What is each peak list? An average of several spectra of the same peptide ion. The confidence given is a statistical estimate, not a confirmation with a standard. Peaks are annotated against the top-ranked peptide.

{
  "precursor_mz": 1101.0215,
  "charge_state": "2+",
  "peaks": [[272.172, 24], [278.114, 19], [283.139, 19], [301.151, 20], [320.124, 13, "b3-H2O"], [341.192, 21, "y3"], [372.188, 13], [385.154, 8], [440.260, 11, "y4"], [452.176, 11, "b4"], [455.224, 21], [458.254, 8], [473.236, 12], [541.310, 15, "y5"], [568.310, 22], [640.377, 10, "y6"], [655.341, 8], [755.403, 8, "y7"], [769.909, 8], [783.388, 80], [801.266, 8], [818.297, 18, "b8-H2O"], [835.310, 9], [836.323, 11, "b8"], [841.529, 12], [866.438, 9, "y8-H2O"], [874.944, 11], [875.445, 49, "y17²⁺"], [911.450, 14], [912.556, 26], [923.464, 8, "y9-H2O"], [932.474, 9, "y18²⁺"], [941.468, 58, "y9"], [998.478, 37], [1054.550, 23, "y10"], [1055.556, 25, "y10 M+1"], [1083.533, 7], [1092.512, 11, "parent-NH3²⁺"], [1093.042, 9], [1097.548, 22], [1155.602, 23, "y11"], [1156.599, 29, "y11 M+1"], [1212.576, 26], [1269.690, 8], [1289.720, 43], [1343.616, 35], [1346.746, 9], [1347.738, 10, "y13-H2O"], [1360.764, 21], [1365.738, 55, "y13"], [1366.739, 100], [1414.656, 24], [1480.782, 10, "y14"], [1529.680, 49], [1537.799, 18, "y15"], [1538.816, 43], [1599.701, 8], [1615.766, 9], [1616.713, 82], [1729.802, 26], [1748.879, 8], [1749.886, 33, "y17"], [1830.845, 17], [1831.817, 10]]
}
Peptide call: SSYNPDGN[Deamidated]PLTIGEDVTVGHK
Chance of being right: 99%
Elemental formula: C94H145N25O36
Monoisotopic mass: 2200.0284 Da
Explained intensity: 34%
Cleavages seen: 13 of 20
Source protein: Protein YrdA (yrdA, P0A9W9)
Protein positions: 72-92
Order taken from the database: S1-Y3, P5-D6, P9-L10, G13-E14, G19-K21

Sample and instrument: Sample from Escherichia coli. The experiment used HCD for fragmentation.